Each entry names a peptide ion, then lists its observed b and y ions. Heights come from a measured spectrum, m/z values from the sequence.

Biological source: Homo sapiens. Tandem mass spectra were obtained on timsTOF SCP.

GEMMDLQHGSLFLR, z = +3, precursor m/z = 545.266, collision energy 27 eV
288.203 25 y2
318.112 27 b3
415.238 20 y7++
435.271 16 y3
479.267 26 y8++
535.809 32 y9++
548.355 10 y4
593.322 39 y10++
635.388 23 y5
658.843 100 y11++
692.409 33 y6
724.363 51 y12++
829.468 21 y7
957.526 17 y8

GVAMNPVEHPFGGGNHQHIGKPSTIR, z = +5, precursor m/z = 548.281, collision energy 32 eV
228.134 17 b3
287.171 35 y5++
288.203 18 y2
389.251 21 y3
436.272 30 y8++
473.218 24 b5
476.283 40 y4
504.801 54 y9++
568.830 33 y10++
573.336 100 y5
637.360 24 y11++
675.817 21 b14++
694.381 43 y12++
701.430 24 y6
722.892 42 y13++
751.403 9 y14++
758.452 63 y7
779.914 44 y15++
798.381 44 b8
801.368 24 b16++
853.448 27 y16++
871.536 33 y8
901.974 30 y17++
970.504 24 y18++
1008.595 20 y9
1136.653 16 y10
1273.712 8 y11

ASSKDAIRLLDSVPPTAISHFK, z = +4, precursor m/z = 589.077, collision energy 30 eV
431.240 84 y3
499.277 96 y9++
518.272 56 y4
528.314 88 b10++
585.828 57 b11++
629.344 100 b12++
631.356 39 y5
678.878 85 b13++
702.393 68 y6
803.441 53 y7
900.494 48 y8
997.547 59 y9

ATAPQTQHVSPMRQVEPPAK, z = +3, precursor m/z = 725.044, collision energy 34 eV
412.255 41 y4
576.813 51 y10++
620.329 43 y11++
669.864 66 y12++
698.347 34 b7
738.393 100 y13++
802.422 47 y14++
881.439 57 b16++
965.502 66 y17++
1001.020 63 y18++

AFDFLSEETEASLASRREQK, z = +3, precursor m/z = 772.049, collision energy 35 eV
275.171 50 y2
334.140 85 b3
594.292 82 b5
688.368 68 y12++
752.889 91 y13++
817.411 100 y14++
860.927 87 y15++
917.469 76 y16++
991.003 65 y17++
1020.487 84 b18++
1048.516 80 y18++

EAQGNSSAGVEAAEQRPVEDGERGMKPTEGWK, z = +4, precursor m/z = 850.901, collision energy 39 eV
329.146 74 b3
386.167 83 b4
500.210 90 b5
517.260 10 y9++
587.242 91 b6
595.311 86 y10++
745.311 80 b8
745.856 51 y13++
810.378 91 y14++
901.401 100 b10
908.438 94 y16++
1050.518 23 y18++

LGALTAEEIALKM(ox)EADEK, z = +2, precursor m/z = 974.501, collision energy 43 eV
276.155 55 y2
391.182 100 y3
462.219 72 y4
738.297 27 y6
866.392 19 y7
898.488 28 b9
969.525 25 b10
979.477 31 y8
1050.514 38 y9

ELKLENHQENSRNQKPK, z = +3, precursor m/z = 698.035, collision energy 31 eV
243.134 47 b2
244.166 39 y2
371.229 57 b3
484.313 44 b4
500.319 41 y4
613.356 31 b5
614.362 45 y5
614.823 68 y10++
683.353 100 y11++
739.871 49 b12++
740.374 66 y12++
804.896 96 y13++
860.922 57 b14++
861.438 85 y14++
864.457 49 b7
924.969 64 b15++
925.485 84 y15++
973.496 76 b16++
982.027 75 y16++